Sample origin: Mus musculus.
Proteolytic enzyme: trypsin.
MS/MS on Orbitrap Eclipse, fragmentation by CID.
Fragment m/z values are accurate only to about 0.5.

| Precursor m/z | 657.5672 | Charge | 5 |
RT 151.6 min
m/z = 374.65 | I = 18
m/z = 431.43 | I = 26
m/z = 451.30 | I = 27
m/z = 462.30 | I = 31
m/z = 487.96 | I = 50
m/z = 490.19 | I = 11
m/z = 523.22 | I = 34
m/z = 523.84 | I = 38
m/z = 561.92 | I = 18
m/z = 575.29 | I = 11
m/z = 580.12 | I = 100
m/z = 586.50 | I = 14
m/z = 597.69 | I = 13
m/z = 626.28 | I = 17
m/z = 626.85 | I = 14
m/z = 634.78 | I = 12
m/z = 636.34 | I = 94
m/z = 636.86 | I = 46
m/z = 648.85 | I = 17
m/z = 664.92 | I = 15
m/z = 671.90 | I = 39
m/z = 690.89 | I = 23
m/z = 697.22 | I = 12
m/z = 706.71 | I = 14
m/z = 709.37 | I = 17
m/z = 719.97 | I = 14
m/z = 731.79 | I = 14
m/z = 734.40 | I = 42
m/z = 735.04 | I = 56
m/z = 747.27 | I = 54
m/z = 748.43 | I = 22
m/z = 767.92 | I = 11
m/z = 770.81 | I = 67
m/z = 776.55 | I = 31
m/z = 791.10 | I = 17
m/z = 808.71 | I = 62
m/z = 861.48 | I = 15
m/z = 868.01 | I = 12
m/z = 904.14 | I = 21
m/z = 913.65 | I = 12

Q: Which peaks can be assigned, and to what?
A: 462.30: y4, 575.29: y5 +L, 561.92: y7++ +DK(+304.21), 690.89: y9++ +EE, 734.40: y10++ +S, 791.10: y11++ +L, 671.90: y15+++, 747.27: y17+++ +IL, 770.81: y18+++ +A, 808.71: y19+++ +I, 861.48: b5

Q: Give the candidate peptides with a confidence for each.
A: (+304.21)-SLQDIIAILGMDELSEEDK(+304.21)LTVSR, very strong

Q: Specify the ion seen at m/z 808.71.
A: At m/z 808.71 the ion is y19+++, which denotes the last 19 residues (IAILGMDELSEEDKLTVSR), charge 3+.

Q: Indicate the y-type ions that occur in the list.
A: y4, y5, y7, y9, y10, y11, y15, y17, y18 and y19.

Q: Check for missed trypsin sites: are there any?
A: The number of missed sites is 1: after K19.